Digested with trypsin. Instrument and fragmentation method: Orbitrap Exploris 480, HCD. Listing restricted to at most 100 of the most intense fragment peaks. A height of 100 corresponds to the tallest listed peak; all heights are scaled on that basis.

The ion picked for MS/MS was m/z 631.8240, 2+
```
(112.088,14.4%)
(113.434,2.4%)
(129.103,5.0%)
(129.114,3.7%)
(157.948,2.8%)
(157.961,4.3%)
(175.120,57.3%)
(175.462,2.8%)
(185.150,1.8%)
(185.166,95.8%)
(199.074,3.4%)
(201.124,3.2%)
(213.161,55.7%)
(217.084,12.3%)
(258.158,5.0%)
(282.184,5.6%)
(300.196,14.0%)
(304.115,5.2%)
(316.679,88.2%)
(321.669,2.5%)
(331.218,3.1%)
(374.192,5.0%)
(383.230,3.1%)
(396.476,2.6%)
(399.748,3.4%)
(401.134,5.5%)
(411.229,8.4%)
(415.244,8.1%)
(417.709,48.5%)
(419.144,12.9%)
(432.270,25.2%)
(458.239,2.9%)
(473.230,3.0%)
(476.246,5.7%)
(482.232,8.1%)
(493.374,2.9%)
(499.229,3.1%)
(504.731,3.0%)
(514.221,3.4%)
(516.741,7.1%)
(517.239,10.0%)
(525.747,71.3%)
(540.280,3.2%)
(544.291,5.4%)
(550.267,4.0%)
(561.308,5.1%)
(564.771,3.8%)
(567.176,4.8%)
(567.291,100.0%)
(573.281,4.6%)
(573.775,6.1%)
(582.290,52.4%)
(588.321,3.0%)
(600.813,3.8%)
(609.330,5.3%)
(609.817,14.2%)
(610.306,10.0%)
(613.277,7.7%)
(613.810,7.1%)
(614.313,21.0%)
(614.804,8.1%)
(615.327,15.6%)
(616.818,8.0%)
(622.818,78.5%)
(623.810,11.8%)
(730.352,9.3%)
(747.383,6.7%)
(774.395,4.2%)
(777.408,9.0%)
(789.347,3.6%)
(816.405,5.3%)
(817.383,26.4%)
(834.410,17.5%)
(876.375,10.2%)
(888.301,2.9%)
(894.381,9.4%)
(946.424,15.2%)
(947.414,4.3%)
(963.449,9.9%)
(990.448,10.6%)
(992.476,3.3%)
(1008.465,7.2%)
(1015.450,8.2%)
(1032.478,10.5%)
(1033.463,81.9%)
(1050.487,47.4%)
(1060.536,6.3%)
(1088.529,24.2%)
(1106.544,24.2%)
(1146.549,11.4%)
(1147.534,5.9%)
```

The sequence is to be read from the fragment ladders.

Taking the precursor at m/z 631.8240 with its charge of 2+, we get a neutral mass of 1261.633 Da.

In the y series, reading runs from the C-terminus and begins at water plus a proton (19.018):
y1 175.120: +156.102 = R
y2 331.218: +156.098 = R
y3 432.270: +101.052 = T
y4 561.308: +129.038 = E
y(n) 747.383: +186.075 = a gap (could be W, or A + D, or E + G, in either order)
y(n) 834.410: +87.027 = S
y(n) 963.449: +129.039 = E
y(n) 1050.487: +87.038 = S
Remaining mass between the last y ion and MH+: 212.15 = a gap (could be L/I + V, in either order)

b ladder from the N-terminus, baseline proton = 1.007:
b2 213.161: +212.154 = a gap (could be L/I + V, in either order)
b3 300.196: +87.035 = S
b(n) 1088.529: +788.333 = a gap, not read here
(MH+ - H2O) less the final b ion: 156.10 = R

Reading, N- to C-terminus: {212.154}SES{186.075}ETRR (unresolved stretches are given as masses).

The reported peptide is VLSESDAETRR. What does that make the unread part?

- VL: calculated 212.152, observed 212.154
- DA: calculated 186.064, observed 186.075
The whole peptide comes to 1261.626 Da, against 1261.633 measured.

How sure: 99%
Explained peaks: 112.088 -> imm. R-17 | 129.114 -> imm. R | 175.120 -> y1 | 185.166 -> a2 | 199.074 -> int SE-18 | 201.124 -> int LS | 213.161 -> b2 | 217.084 -> int SE | 258.158 -> int TR | 282.184 -> b3-18 | 300.196 -> b3 | 304.115 -> int SES | 316.679 -> y5(2+) | 331.218 -> y2 | 374.192 -> y6(2+) | 411.229 -> b4-18 | 415.244 -> y3-17 | 417.709 -> y7(2+) | 419.144 -> int SESD | 432.270 -> y3 | 458.239 -> int AETR | 473.230 -> y8-18(2+) | 482.232 -> y8(2+) | 516.741 -> y9-18(2+) | 517.239 -> y9-17(2+) | 525.747 -> y9(2+) | 544.291 -> y4-17 | 561.308 -> y4 | 573.281 -> y10-18(2+) | 573.775 -> y10-17(2+) | 582.290 -> y10(2+) | 615.327 -> y5-17 | 622.818 -> precursor-18(2+) | 730.352 -> y6-17 | 747.383 -> y6 | 816.405 -> y7-18 | 817.383 -> y7-17 | 834.410 -> y7 | 946.424 -> y8-17 | 963.449 -> y8 | 1032.478 -> y9-18 | 1033.463 -> y9-17 | 1050.487 -> y9 | 1060.536 -> a10 | 1088.529 -> b10 | 1146.549 -> y10-17